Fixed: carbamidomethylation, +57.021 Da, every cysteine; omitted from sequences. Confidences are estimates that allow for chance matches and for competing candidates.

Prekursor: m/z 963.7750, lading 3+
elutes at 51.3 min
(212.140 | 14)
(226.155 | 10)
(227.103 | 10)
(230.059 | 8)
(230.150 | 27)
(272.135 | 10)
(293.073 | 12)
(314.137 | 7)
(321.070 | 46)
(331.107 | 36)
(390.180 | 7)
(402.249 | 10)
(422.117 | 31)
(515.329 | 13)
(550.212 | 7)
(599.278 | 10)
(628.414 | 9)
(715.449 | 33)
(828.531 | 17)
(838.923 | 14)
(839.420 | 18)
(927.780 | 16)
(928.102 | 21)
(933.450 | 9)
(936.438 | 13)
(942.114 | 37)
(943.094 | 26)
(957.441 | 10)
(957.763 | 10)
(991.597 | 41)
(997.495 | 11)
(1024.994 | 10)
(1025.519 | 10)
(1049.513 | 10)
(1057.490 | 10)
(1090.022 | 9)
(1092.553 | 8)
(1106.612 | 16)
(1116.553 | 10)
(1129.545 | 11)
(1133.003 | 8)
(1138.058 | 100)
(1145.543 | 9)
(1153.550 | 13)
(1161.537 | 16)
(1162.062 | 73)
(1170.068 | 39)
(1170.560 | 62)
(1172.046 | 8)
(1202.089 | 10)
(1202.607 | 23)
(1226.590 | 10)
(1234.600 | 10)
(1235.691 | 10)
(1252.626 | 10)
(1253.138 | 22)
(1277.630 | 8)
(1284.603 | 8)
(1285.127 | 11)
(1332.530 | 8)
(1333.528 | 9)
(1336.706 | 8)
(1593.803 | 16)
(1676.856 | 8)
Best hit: CCTKPESERM(+15.99)PCTEDYLSLILNR isolated at M+1 0.60 / CCTKPESER(+0.98)M(+15.99)PCTEDYLSLILNR 0.05
Either deamidation, or the instrument picked a heavier isotope.
Measured neutral mass: 2888.303 Da (M+1 peak)
Peak labels for the leading candidate:
(212.140 | 14) <?>
(226.155 | 10) <?>
(227.103 | 10) <?>
(230.059 | 8) <?>
(230.150 | 27) <?>
(272.135 | 10) <y2-NH3+>
(293.073 | 12) <a2+>
(314.137 | 7) <internal PES>
(321.070 | 46) <b2+>
(331.107 | 36) <?>
(390.180 | 7) <internal CTK>
(402.249 | 10) <y3+>
(422.117 | 31) <b3+>
(515.329 | 13) <y4+>
(550.212 | 7) <b4+>
(599.278 | 10) <internal PESER>
(628.414 | 9) <y5+>
(715.449 | 33) <y6+>
(828.531 | 17) <y7+>
(838.923 | 14) <?>
(839.420 | 18) <?>
(927.780 | 16) <?>
(928.102 | 21) <?>
(933.450 | 9) <?>
(936.438 | 13) <?>
(942.114 | 37) <parent-CH4SO+++>
(943.094 | 26) <?>
(957.441 | 10) <parent-H2O+++>
(957.763 | 10) <parent-NH3+++>
(991.597 | 41) <y8+>
(997.495 | 11) <?>
(1024.994 | 10) <?>
(1025.519 | 10) <?>
(1049.513 | 10) <?>
(1057.490 | 10) <?>
(1090.022 | 9) <?>
(1092.553 | 8) <?>
(1106.612 | 16) <y9+>
(1116.553 | 10) <?>
(1129.545 | 11) <?>
(1133.003 | 8) <?>
(1138.058 | 100) <y19-CH4SO++>
(1145.543 | 9) <?>
(1153.550 | 13) <?>
(1161.537 | 16) <y19-NH3++>
(1162.062 | 73) <?>
(1170.068 | 39) <y19++>
(1170.560 | 62) <y19++ isotope>
(1172.046 | 8) <?>
(1202.089 | 10) <?>
(1202.607 | 23) <?>
(1226.590 | 10) <?>
(1234.600 | 10) <?>
(1235.691 | 10) <?>
(1252.626 | 10) <y21-CH4SO++>
(1253.138 | 22) <?>
(1277.630 | 8) <?>
(1284.603 | 8) <y21++>
(1285.127 | 11) <?>
(1332.530 | 8) <?>
(1333.528 | 9) <?>
(1336.706 | 8) <y11+>
(1593.803 | 16) <y13+>
(1676.856 | 8) <?>

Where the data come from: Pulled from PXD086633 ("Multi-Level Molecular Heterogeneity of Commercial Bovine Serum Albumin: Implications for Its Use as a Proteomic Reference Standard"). Derived from Bos taurus. Experimental condition: material: commercial serum albumin preparation; commercial source: VWR; extract: reduced, carbamidomethylated, trypsin digest. Proteins were cut into peptides with trypsin. Mass spectrometer Q Exactive, fragmentation HCD.